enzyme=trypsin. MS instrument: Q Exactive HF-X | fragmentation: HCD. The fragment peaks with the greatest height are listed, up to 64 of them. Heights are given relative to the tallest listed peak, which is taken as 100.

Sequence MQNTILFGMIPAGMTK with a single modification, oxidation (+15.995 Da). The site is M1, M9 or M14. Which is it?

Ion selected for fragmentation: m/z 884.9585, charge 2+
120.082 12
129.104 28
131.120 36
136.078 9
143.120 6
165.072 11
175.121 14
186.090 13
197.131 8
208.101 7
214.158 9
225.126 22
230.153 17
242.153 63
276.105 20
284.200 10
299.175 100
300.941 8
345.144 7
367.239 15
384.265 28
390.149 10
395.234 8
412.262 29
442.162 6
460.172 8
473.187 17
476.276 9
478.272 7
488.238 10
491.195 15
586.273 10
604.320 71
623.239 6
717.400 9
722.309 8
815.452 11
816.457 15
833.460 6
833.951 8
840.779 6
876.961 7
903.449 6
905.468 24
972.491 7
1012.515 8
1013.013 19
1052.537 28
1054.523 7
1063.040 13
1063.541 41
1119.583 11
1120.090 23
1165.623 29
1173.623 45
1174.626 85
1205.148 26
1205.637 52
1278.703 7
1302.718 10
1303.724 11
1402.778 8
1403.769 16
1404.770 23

The site is M1, and the peptide is written M[Oxidation]QNTILFGMIPAGMTK. Modification at M1 explains b2 at 276.105, y10 at 1052.537 and y11 at 1165.623; modification at M9 does not. Checked against y6 at 604.320, y10 at 1052.537 and y11 at 1165.623: M1 fits, no fit for M14.

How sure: very strong
Assigned peaks: 604.320: y6, 1165.623: y11, 129.104: y1-H2O, 1052.537: y10, 905.468: y9, 276.105: b2, 230.153: y2-H2O, 473.187: b4-H2O, 491.195: b4, 120.082: imm F, 586.273: b5-H2O, 390.149: b3, 717.400: y7, 1278.703: y12, 903.449: b8-H2O